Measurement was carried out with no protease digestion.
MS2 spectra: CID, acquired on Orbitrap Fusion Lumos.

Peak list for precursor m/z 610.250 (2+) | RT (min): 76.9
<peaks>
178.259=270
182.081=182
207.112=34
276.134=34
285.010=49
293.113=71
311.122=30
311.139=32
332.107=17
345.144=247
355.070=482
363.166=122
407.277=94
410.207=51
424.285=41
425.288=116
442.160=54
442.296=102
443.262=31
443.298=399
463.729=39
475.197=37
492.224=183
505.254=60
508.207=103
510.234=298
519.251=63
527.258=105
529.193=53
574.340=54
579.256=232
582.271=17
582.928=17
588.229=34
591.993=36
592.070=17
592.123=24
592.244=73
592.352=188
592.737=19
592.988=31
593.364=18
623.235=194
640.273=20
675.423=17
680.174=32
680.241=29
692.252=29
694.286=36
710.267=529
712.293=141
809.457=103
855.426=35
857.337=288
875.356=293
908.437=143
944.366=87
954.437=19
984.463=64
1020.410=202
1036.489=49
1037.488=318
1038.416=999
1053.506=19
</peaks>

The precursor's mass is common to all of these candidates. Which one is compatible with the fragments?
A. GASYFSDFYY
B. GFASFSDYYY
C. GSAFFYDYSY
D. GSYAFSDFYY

B, sequence GFASFSDYYY. b and y ion matches: 5 for A, 13 for B, 6 for C and 5 for D.

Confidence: 0.99
Ions assigned: 182.08 y1; 276.13 b3; 345.14 y2; 363.17 b4; 442.16 int(DYY); 492.22 b5-H2O; 508.21 y3; 510.23 b5; 529.19 int(SDYY); 579.26 b6-H2O; 623.24 y4; 692.25 y5-H2O; 694.29 b7-H2O; 710.27 y5; 712.29 b7; 857.34 y6; 875.36 b8; 944.37 y7; 1020.41 b9-H2O; 1038.42 b9